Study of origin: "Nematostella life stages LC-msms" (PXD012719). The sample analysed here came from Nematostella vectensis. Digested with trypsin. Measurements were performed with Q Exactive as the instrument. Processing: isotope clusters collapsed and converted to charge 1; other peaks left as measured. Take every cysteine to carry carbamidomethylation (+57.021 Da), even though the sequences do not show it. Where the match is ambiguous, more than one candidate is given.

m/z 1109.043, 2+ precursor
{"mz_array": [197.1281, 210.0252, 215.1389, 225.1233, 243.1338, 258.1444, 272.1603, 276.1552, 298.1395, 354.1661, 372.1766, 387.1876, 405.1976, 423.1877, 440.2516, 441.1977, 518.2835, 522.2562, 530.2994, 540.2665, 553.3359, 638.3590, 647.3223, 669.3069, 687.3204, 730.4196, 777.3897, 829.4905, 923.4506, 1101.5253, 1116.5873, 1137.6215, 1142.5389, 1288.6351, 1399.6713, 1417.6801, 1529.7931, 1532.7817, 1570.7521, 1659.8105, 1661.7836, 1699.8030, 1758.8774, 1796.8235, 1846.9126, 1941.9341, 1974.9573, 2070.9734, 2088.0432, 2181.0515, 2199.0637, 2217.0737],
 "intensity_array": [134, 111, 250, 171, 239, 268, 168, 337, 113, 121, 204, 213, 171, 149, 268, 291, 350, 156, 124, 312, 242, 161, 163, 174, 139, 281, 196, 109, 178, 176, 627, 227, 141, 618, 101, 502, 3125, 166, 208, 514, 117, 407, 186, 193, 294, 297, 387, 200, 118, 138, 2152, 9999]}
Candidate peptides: {"ELESVELEGDERLAELEEK": "confident"}
PTMs: none | Molecular formula: C93H153N23O39 | Calculated mass: 2216.0696 Da | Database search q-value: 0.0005 | Protein: Tropomyosin (NEMVEDRAFT_v1g109978, A7S9G3) | Residues: 87-105 | Organism: Nematostella vectensis
Peak identities: 215.1389 [a2], 225.1233 [b2-H2O], 243.1338 [b2], 258.1444 [y2-H2O], 276.1552 [y2], 354.1661 [b3-H2O], 372.1766 [b3], 387.1876 [y3-H2O], 405.1976 [y3], 441.1977 [b4-H2O], 518.2835 [y4], 540.2665 [b5-H2O], 647.3223 [y5], 669.3069 [b6-H2O], 687.3204 [b6], 923.4506 [y16^2], 1116.5873 [y9], 1288.6351 [y11], 1399.6713 [y12-H2O], 1417.6801 [y12], 1570.7521 [b14], 1659.8105 [y14], 1699.8030 [b15], 1758.8774 [y15], 1941.9341 [b17], 1974.9573 [y17], 2070.9734 [b18], 2088.0432 [y18], 2217.0737 [precursor]